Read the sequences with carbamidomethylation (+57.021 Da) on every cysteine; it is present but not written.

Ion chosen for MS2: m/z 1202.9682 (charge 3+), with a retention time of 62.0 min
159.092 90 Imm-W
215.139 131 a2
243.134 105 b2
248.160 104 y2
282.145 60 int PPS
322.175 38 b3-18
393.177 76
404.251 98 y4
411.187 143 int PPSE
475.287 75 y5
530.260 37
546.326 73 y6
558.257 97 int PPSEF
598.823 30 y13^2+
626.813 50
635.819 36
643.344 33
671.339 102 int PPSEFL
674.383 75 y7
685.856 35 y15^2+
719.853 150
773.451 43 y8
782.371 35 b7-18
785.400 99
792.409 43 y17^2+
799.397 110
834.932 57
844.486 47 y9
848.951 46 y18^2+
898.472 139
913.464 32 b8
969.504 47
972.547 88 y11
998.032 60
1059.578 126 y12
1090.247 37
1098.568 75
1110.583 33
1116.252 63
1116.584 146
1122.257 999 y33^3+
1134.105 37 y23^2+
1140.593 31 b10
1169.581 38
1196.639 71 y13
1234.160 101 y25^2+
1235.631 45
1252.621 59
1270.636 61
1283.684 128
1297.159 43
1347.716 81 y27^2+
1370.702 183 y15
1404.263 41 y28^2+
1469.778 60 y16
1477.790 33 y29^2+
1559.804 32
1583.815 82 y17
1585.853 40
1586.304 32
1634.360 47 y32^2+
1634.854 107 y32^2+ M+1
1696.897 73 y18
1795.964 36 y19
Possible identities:
1. ELPPSEFLQVAEATWLVLNVSSHSGAAVQAAGVTK (prob. 0.99)
Modified residues: none | Monoisotopic mass: 3605.8730 Da | Precursor error: +2.7 ppm | From protein: Cytosolic arginine sensor for mTORC1 subunit 1 (CASTOR1, Q8WTX7) | Protein positions: 62-96 | Observed mass: 3605.883 Da | Residues the ladder does not order: E1-L2, P4-E6, Q9-V10, A11-E12, A13-L16, G25-A26, G32-V33, T34-K35

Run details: Species of origin: Homo sapiens. Digestion enzyme: trypsin. Fragmented using HCD.